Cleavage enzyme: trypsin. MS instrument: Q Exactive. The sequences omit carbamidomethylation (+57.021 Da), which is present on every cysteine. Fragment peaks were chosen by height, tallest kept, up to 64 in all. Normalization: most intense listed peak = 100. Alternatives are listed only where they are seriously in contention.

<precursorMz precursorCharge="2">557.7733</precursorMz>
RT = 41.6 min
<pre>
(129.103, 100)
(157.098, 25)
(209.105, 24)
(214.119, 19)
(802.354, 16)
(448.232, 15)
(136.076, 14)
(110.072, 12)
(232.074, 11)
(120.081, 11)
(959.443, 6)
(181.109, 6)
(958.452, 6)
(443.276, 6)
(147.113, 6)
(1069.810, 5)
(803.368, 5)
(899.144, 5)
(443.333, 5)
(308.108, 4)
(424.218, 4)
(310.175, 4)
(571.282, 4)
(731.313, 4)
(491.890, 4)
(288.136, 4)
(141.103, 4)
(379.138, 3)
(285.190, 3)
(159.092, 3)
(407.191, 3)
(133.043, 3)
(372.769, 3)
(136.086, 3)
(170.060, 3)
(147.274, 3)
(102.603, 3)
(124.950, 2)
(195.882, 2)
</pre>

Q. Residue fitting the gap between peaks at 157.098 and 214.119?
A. A difference of 57.021 is observed; it matches glycine (G), residue mass 57.021.

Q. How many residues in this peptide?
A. The peptide is 10 residues long.

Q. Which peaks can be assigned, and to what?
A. 147.113 -> y1 +K, 310.175 -> y2 +Y, 424.218 -> y3 +N, 571.282 -> y4 +F, 731.313 -> y5 +C, 802.354 -> y6 +A, 958.452 -> y8 +GV, 157.098 -> b2 +GV, 214.119 -> b3 +G, 407.191 -> y3-NH3, 129.103 -> a2, 232.074 -> internal-AC, 308.108 -> internal-CF, 120.081 -> Imm-F, 133.043 -> Imm-C(cam), 136.076 -> Imm-Y

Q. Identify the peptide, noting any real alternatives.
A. GVGVACFNYK (confidence 99%)

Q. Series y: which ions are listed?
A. y1, y2, y3, y4, y5, y6 and y8.

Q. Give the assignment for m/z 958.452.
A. For m/z 958.452, the assignment is y8: the last 8 residues (GVACFNYK), charge 1+.

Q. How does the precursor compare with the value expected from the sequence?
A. The calculated m/z comes out at 557.7711, for an error of +3.9 ppm.